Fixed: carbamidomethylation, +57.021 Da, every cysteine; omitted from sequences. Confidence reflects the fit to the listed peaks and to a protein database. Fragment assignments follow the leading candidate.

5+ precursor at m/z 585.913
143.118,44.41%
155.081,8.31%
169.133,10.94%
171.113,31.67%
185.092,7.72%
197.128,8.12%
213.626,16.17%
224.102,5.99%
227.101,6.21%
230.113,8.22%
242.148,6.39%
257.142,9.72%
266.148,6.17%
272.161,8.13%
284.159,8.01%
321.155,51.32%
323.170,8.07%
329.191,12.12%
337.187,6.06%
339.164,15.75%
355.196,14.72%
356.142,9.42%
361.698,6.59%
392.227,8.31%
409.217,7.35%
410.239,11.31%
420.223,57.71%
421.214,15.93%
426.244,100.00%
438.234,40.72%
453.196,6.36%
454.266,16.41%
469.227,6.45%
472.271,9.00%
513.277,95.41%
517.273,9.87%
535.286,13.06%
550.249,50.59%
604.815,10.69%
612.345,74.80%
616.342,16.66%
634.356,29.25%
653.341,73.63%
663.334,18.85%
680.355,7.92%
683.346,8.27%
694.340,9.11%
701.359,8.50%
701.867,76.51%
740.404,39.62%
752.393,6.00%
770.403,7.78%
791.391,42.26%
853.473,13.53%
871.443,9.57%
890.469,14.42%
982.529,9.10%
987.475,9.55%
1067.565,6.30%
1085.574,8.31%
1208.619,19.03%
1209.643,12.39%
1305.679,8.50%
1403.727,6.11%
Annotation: a2 = 143.118, internal PG = 155.081, internal PV-CO = 169.133, b2 = 171.113, internal PS = 185.092, internal PV = 197.128, y4 2+ = 213.626, internal PE = 227.101, internal TQ = 230.113, internal LQ = 242.148, y5 2+ = 257.142, internal PSV-H2O = 266.148, b3 = 272.161, internal PSV = 284.159, y3 = 329.191, internal PGPS = 339.164, b4-H2O = 355.196, internal PEE = 356.142, y7-H2O 2+ = 361.698, y4-NH3 = 409.217, y4 = 426.244, internal PGPSV = 438.234, internal PPEE = 453.196, b5-H2O = 454.266, internal PEEL = 469.227, b5 = 472.271, y5 = 513.277, internal PVPGPS = 535.286, internal PPPEE = 550.249, y11 2+ = 604.815, y6 = 612.345, y12 2+ = 653.341, internal PPPEEL = 663.334, internal PPEELQ = 694.340, y13 2+ = 701.867, y7 = 740.404, b8-H2O = 770.403, b9-H2O = 871.443, y9 = 982.529, b11-H2O = 1067.565, b11 = 1085.574, y11 = 1208.619, y12 = 1305.679
Ranking:
1) AVTTVTQSTPVPGPSVPPPEELQVSPGPR picked at isotope +1: 90%
Modified residues: none; Elemental formula: C129H210N34O43; Backbone bonds with an ion: 13 of 28; Protein: Host cell factor 1 (HCFC1, P51610); Location: 1483-1511; Organism: Homo sapiens; Measured neutral mass: 2924.529 Da (M+1 peak)

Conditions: Source species: Homo sapiens. Digestion was done with trypsin. Fragmentation: HCD.